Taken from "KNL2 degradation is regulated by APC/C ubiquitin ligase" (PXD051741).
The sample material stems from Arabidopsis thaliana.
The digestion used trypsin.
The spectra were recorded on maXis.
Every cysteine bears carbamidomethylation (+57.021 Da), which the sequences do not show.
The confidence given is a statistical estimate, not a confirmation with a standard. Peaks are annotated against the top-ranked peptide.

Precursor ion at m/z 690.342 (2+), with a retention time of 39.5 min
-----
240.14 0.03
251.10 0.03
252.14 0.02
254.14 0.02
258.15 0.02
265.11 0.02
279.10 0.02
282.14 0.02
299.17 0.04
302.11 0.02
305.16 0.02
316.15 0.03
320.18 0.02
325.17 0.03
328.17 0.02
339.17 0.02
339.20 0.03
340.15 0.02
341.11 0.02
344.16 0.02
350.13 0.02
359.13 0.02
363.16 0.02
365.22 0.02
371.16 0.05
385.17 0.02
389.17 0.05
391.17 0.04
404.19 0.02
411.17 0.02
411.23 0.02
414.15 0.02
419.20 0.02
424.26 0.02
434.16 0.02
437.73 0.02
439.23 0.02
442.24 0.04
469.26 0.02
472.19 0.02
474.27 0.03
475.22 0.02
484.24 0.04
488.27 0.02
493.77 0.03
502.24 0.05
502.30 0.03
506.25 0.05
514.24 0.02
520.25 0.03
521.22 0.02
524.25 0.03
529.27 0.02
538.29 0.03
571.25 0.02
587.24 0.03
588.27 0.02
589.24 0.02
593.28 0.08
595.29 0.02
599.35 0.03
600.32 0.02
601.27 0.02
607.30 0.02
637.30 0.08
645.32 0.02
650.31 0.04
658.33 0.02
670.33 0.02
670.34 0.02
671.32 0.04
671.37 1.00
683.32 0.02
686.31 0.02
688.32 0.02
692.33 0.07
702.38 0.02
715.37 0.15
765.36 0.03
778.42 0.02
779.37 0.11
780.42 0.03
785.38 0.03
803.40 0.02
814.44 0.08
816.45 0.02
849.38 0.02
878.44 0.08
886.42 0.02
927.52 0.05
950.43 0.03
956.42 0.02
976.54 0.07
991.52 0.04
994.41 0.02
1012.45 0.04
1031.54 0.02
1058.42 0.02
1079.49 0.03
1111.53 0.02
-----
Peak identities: y(5) 593.28, y(6) 692.33, y(7) 779.37, y(8) 878.44, y(9) 991.52, b(4) 389.17, b(5) 502.24, y(5)-CH4SO 529.27, y(7)-CH4SO 715.37, y(8)-CH4SO 814.44, y(9)-CH4SO 927.52, b(4)-H2O 371.16, b(5)-H2O 484.24, b(7)-H2O 670.34
Suggested sequence: DSSVLVSVSSPM(ox)R, probability 90%
Theoretical neutral mass: 1378.6762 Da
Measured neutral mass: 1378.669 Da